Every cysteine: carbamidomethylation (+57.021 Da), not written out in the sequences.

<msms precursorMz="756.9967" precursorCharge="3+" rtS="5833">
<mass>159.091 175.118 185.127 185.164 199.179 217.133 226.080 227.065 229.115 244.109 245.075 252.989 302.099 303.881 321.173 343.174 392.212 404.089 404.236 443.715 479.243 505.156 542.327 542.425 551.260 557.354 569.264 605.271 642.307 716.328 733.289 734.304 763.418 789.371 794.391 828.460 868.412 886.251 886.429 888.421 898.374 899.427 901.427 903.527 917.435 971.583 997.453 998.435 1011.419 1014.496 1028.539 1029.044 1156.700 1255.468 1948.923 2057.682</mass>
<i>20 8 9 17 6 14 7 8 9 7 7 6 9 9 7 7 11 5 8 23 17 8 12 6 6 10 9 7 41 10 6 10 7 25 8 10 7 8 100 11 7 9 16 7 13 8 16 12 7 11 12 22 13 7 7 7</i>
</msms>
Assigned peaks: imm(W) 159.091, int. DE-18 227.065, b2 244.109, int. DE 245.075, y3 321.173, b3 343.174, y4 392.212, y8^2+ 443.715, y5 479.243, b5 605.271, y6 642.307, b6 734.304, y7 789.371, y8-18 868.412, y8 886.429, y9-17 997.453, b8 1011.419, y9 1014.496, b10 1255.468
Best hit: WGVFDEYNEDQPFYSASSK
Match probability: 99%
Mass error: +1.6 ppm; Matched intensity: 49%; Bond coverage: 12 of 18; Neutral mass: 2267.968 Da; Stretches of unproven order: W1-G2, F4-D5, Y7-N8, E9-D10, S17-K19

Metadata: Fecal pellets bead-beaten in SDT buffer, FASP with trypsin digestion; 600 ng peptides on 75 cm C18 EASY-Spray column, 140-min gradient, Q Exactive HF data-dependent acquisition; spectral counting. The sample: strain: C57BL/6J; material: feces; treatment: 20% casein protein diet. Digest: trypsin. MS instrument: Q Exactive HF | fragmentation: HCD.